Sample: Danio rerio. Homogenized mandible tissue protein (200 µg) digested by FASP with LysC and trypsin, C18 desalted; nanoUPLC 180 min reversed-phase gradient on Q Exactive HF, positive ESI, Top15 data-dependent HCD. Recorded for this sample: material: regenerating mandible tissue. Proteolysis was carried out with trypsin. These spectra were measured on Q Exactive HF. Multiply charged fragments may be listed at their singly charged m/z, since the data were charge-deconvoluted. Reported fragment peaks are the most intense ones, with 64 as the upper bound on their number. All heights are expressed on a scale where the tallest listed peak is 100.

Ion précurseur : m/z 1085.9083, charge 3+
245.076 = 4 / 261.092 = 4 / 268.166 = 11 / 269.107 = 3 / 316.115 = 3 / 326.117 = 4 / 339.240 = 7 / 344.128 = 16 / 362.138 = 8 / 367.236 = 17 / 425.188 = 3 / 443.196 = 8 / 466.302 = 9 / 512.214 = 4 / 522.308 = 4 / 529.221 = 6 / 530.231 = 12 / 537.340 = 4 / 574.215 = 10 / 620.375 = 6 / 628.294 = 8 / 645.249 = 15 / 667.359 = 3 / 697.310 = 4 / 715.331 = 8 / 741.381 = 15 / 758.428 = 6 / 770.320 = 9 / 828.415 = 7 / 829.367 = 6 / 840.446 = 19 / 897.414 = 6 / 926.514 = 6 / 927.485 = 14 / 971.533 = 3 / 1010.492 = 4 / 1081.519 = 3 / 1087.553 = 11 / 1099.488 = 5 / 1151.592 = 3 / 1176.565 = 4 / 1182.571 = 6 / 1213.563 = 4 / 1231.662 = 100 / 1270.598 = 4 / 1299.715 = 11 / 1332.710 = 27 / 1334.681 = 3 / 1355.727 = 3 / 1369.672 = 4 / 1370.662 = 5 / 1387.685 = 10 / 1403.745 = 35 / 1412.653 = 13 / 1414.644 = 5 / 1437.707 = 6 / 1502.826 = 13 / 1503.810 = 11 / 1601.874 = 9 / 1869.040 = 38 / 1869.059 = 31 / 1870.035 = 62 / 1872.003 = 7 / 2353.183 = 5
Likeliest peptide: EMTVSPDSTQVLVPGLVVATPYNVHVYALR
Chance of being right: 90%
Modifications: none
Chemical formula: C147H235N37O44S
Precursor error: +0.7 ppm
Explained intensity: 59%
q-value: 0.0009
Taxon: Danio rerio
Explained peaks:
y4 522.308
y6 758.428
y8 971.533
y10 1231.662
y11 1332.710
y12 1403.745
y13 1502.826
y14 1601.874
y17 1869.040
b2 261.092
b3 362.138
b13 1387.685
y17-NH3++ 926.514
b3-H2O 344.128
b4-H2O 443.196
b5-H2O 530.231
b12-H2O 1270.598
b13-H2O 1369.672
b13-NH3 1370.662
int. PGL 268.166
int. LVPG 367.236
int. PGLVV 466.302
int. PGLVVA 537.340
int. PDSTQV 628.294
y17 isotope 1870.035